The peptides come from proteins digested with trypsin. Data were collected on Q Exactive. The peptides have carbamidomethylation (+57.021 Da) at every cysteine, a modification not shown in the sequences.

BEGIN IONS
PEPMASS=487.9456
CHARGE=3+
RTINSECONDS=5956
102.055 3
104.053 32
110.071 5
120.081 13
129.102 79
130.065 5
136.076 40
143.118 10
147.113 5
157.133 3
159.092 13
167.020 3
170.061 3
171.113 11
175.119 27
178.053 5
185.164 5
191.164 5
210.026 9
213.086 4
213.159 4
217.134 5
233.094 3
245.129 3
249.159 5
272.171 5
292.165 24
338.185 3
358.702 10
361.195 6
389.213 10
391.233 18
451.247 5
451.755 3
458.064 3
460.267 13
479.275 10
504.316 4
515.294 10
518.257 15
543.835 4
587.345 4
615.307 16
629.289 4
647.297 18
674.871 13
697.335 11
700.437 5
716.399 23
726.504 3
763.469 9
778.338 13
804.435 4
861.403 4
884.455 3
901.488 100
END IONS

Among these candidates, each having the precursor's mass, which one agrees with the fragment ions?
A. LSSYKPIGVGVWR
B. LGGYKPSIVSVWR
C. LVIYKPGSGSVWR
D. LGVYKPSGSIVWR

D, i.e. LGVYKPSGSIVWR.

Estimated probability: 0.99
Ion assignments: {"y1": 175.119, "y2": 361.195, "y3": 460.267, "y7": 804.435, "y8": 901.488, "y8(2+)": 451.247, "y9(2+)": 515.294, "y12(2+)": 674.871, "b2": 171.113, "y8-NH3": 884.455, "b5-H2O(2+)": 272.171, "a2": 143.118, "internal VYK": 391.233, "immonium Y": 136.076, "immonium W": 159.092}
Probably mixed in: WKQELMEEVDR [z=3] - y3 389.213, y4 518.257, y5 647.297, y6 778.338